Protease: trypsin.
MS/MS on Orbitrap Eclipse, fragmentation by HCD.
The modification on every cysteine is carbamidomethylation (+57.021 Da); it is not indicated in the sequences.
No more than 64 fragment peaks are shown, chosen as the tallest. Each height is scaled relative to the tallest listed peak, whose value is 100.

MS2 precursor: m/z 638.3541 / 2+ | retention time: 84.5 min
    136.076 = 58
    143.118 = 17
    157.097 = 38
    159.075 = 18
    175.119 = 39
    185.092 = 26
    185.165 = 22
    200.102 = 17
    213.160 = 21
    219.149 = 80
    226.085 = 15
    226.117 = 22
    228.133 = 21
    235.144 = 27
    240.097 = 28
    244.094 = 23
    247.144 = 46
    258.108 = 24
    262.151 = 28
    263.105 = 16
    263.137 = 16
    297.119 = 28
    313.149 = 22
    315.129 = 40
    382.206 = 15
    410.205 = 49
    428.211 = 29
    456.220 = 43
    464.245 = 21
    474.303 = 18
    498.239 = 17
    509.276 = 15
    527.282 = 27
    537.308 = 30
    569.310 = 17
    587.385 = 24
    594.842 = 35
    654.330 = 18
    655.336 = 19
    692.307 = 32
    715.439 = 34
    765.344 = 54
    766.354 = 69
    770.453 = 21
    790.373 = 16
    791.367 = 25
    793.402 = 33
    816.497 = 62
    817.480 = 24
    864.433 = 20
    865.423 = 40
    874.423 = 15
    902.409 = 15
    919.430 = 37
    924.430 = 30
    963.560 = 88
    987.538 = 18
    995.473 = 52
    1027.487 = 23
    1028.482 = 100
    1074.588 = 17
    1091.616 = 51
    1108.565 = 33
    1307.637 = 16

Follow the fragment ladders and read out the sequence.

The uncharged mass of the precursor at m/z 638.3541 (2+) is 1274.694 Da.

The y series is read from the C-terminus and starts from water plus a proton (19.018):
y1 175.119: +156.101 = R
y2 262.151: +87.032 = S
y4 474.303: +212.152 = tentatively L/I + V, order unknown
y5 587.385: +113.082 = L/I
y6 715.439: +128.054 = Q
y7 816.497: +101.058 = T
y8 963.560: +147.063 = F
y9 1091.616: +128.056 = Q
What remains between the final y ion and the whole peptide (MH+)? 184.08 = tentatively P + S, order unknown

Series: b; read from: N-terminus; start: a proton (1.007):
b2 185.092: +184.085 = tentatively P + S, order unknown
b3 313.149: +128.057 = Q

Together the steps give <184.085>QFTQL<212.152>SR, with each open stretch written as its mass. L is written for L/I.

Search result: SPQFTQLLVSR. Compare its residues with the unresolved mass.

184.085 Da is SP, whose residues add up to 184.085.
212.152 Da is LV, whose residues add up to 212.152.
The peptide's calculated mass is 1274.698 Da.

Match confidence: secure
Peak labels: {"175.12": "y1", "262.15": "y2", "474.30": "y4", "587.39": "y5", "715.44": "y6", "816.50": "y7", "963.56": "y8", "1091.62": "y9", "594.84": "y10++", "185.09": "b2", "313.15": "b3", "1074.59": "y9-NH3", "537.31": "y9-H2O++", "157.10": "a2"}